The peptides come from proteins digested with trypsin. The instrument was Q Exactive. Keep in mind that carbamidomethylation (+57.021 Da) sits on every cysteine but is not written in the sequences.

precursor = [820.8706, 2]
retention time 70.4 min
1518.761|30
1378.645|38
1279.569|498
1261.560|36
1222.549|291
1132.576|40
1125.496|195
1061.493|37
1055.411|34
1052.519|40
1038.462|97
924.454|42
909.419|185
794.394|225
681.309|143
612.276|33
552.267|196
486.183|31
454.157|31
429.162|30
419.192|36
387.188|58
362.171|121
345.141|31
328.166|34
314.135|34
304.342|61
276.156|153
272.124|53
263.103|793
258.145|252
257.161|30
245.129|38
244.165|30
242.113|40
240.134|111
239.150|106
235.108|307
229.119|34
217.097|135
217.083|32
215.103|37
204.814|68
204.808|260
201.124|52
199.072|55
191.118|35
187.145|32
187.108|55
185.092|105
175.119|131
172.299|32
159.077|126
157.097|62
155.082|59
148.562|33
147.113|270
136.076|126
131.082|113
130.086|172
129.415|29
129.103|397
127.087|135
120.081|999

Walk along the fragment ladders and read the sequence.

The precursor ion (m/z 820.8706, charge 2+) has a neutral mass of 1639.727 Da.

y series, C-terminal residue first, counted from water plus a proton (19.018):
y1 147.113: +128.095 = K
y2 276.156: +129.043 = E
y4 552.267: +276.111 = possibly E + F
y5 681.309: +129.042 = E
y6 794.394: +113.085 = L/I
y7 909.419: +115.025 = D
y8 1038.462: +129.043 = E
y9 1125.496: +87.034 = S
y10 1222.549: +97.053 = P
y11 1279.569: +57.020 = G
y12 1378.645: +99.076 = V
Mass difference, last y ion to MH+: 262.09 = possibly D + F, or M + M

b series read N-terminus first; origin at a proton (1.007):
b2 263.103: +262.096 = possibly D + F, or M + M
b3 362.171: +99.068 = V
b4 419.192: +57.021 = G

So far the sequence reads [gap 262.096]VGPSEDLE[gap 276.111]EK, with masses in place of the unread parts. I and L are not distinguished.

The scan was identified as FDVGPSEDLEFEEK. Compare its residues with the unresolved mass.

262.096 Da is FD, whose residues add up to 262.095.
276.111 Da is FE, whose residues add up to 276.111.
Whole peptide: calculated 1639.725 Da, measured 1639.727.

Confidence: confident
Ions assigned: immonium F = 120.081, b2 = 263.103, y11 = 1279.569, y1-H2O = 129.103, a2 = 235.108, y10 = 1222.549, y1 = 147.113, y2-H2O = 258.145, y6 = 794.394, y4 = 552.267, y9 = 1125.496, y7 = 909.419, y1-NH3 = 130.086, y2 = 276.156, y5 = 681.309, internal GP-CO = 127.087, b3 = 362.171, internal PS = 185.092, y8 = 1038.462, internal VG = 157.097, internal GP = 155.082, y3-H2O = 387.188, internal SE-H2O = 199.072, internal DV-CO = 187.108, internal DVG = 272.124, internal DL-CO = 201.124, internal GPS = 242.113, y12 = 1378.645, internal DV = 215.103, b4 = 419.192, y11-H2O = 1261.560, internal PSE = 314.135, internal DL = 229.119, internal SE = 217.083, internal PSED = 429.162